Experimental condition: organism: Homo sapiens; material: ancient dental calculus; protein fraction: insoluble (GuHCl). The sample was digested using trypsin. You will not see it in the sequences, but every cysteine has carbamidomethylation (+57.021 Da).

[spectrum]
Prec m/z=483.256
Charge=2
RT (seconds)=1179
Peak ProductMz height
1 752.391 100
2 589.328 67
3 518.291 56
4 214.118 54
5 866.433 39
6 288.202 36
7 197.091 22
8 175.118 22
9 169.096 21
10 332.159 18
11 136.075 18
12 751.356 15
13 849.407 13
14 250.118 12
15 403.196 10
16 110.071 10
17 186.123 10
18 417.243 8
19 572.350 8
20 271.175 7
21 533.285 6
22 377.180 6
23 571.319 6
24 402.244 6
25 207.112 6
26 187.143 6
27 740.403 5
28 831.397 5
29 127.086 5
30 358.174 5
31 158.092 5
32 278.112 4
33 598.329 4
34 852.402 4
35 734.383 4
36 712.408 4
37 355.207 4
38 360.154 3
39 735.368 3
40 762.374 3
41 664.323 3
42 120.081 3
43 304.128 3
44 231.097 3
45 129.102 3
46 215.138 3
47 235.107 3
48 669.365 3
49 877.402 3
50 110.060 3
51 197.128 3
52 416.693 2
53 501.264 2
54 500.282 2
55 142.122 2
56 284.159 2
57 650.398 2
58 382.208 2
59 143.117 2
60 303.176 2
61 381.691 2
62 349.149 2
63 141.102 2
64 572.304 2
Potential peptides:
1. VNYATELR | very strong, 99%
Mods: none
Elemental formula: C42H68N12O14
Matched intensity: 74%
Bond coverage: 7 of 7
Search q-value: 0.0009
Observed mass: 964.497 Da
Order taken from the database: none
Interpreted peaks:
ion	m/z
imm. Y	136.08
y1-NH3	158.09
y1	175.12
a2	186.12
b2-NH3	197.09
internal YA-CO	207.11
b2	214.12
internal TE	231.10
internal YA	235.11
internal NY-CO	250.12
y2-NH3	271.18
internal NY	278.11
y2	288.20
internal NYA	349.15
b3-NH3	360.15
b3	377.18
y3	417.24
y4-H2O	500.28
y4-NH3	501.26
y4	518.29
y5-H2O	571.32
y5-NH3	572.30
y5	589.33
y6-H2O	734.38
y6-NH3	735.37
y6	752.39
y7-NH3	849.41
y7	866.43